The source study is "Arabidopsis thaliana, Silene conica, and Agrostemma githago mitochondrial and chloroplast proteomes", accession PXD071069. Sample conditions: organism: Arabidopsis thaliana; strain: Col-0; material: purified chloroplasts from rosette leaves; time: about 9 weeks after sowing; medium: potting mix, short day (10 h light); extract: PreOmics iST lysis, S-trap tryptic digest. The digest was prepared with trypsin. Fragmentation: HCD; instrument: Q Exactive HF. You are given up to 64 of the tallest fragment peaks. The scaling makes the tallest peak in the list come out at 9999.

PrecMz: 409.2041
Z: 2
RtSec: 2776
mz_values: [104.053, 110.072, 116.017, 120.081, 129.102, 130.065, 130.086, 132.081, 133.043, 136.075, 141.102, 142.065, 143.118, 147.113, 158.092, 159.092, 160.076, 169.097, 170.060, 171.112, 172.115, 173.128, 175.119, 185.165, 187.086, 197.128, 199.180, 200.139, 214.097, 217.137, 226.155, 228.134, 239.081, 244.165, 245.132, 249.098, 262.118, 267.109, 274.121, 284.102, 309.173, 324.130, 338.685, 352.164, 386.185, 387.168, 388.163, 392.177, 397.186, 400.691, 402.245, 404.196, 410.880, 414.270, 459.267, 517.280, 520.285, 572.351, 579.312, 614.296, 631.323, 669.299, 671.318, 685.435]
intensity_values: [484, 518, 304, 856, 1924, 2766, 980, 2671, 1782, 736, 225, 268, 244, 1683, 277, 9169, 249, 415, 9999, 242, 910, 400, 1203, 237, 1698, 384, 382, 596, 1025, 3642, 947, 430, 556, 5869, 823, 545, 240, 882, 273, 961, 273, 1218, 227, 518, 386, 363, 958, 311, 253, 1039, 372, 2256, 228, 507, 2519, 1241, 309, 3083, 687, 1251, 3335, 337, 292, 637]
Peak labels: {"158.092": "y(1)-17", "159.092": "imm W", "175.119": "y(1)", "284.102": "b(2)-17", "388.163": "b(3)", "400.691": "precursor-17(2+)", "517.280": "y(5)", "614.296": "y(6)-17", "631.323": "y(6)"}
Candidate sequences:
#1 WNSPASR: 90%
Mods: none | Chemical formula: C35H52N12O11 | Theoretical neutral mass: 816.3879 Da | Bond coverage: 4 of 6 | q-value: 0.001 | Neutral mass: 816.394 Da